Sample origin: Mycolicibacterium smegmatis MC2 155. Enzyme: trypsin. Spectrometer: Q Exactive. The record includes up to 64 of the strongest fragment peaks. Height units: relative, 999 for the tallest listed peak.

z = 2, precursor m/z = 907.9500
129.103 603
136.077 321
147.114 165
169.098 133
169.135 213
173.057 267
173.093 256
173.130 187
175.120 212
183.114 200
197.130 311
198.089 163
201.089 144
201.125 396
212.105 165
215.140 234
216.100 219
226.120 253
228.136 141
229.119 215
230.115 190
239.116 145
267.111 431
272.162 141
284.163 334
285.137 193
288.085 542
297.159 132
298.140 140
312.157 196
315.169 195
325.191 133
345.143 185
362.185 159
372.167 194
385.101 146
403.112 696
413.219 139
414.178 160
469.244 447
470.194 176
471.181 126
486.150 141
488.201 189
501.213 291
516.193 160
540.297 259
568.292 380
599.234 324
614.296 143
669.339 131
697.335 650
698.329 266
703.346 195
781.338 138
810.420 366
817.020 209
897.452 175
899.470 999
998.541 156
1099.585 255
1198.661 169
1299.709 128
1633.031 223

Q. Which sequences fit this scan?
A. DGDDLTVTVPVSFHELA, near certain, 99%

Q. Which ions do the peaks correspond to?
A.
899.47,y8
403.11,b4
697.34,int. PVSFHE
288.09,b3
469.24,y4
568.29,int. PVSFH
284.16,int. PVS
599.23,b6-H2O
501.21,int. SFHE
173.06,b2
1099.59,y10
703.35,y6
372.17,int. SFH
488.20,a5
1198.66,y11
516.19,b5
414.18,int. FHE
998.54,y9
385.10,b4-H2O
1299.71,y12

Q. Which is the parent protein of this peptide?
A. Chaperone protein DnaJ (dnaJ, A0QQD0), residues 287 to 303.

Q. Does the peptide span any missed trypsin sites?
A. None were missed.

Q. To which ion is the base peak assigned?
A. Peak m/z 899.470 -> y8: the last 8 residues (PVSFHELA), charge 1+.

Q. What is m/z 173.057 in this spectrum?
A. The annotation at m/z 173.057 is b2, which stands for the first 2 residues (DG), charge 1+.